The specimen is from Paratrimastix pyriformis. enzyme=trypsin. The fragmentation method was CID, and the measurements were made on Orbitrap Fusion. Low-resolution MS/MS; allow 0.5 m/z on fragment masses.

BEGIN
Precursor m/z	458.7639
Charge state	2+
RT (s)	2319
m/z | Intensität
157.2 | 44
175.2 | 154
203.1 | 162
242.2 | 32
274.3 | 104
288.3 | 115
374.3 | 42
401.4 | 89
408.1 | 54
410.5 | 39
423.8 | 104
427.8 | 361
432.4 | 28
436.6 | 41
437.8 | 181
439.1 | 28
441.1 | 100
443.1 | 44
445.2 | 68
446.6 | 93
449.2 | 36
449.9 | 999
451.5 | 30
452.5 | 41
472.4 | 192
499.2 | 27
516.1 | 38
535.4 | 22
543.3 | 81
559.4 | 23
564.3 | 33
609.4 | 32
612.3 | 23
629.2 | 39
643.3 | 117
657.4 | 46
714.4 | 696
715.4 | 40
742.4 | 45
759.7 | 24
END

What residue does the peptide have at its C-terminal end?
Arginine (R)

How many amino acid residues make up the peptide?
Peptide length = 9 residues.

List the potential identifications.
TTGNAAILR
Conf.: confident, 99%
Also possible: none

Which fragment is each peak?
ion	m/z
y2	288.3
y3	401.4
y4	472.4
y5	543.3
y6	657.4
y7	714.4
b2	203.1
b4	374.3
b5	445.2
b7	629.2
b8	742.4
y1-H2O	157.2
b3-H2O	242.2
b6-NH3	499.2
b7-NH3	612.3
y1 or a2	175.2
precursor-H2O²⁺	449.9
y7 M+1	715.4

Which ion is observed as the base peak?
The signal at m/z 449.9 is annotated precursor-H2O²⁺: the whole peptide after loss of water.

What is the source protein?
leucine--tRNA ligase (PAPYR_1880, A0ABQ8URH5), residues 792 to 800.